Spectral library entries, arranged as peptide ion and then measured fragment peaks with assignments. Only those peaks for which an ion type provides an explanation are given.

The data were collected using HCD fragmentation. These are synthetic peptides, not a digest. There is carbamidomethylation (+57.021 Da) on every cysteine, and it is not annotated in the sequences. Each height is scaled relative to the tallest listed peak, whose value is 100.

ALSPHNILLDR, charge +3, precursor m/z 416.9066
110.071 6 [Imm-H]
157.097 1 [int SP-CO]
157.134 51 [a2+]
173.128 2 [int LS-CO]
175.119 7 [y1+]
185.092 2 [int SP]
185.128 17 [b2+]
201.124 2 [int LS]
235.119 2 [int PH]
252.109 3 [int HN]
272.160 2 [b3+]
290.146 3 [y2+]
301.656 1 [b6-H2O++]
304.138 3 [int SPH-H2O]
322.152 2 [int SPH]
358.200 2 [b7-H2O++]
365.195 1 [int HNI]
403.230 14 [y3+]
410.904 9 [precursor-H2O+++]
432.241 2 [y7-NH3++]
436.195 2 [int SPHN]
440.753 100 [y7++]
489.280 29 [y8++]
516.315 12 [y4+]
523.791 11 [y9-H2O++]
532.796 71 [y9++]
580.332 4 [y10-H2O++]
589.337 10 [y10++]
629.398 7 [y5+]
733.405 2 [b7+]
743.440 13 [y6+]
880.501 5 [y7+]
Est. probability: 99%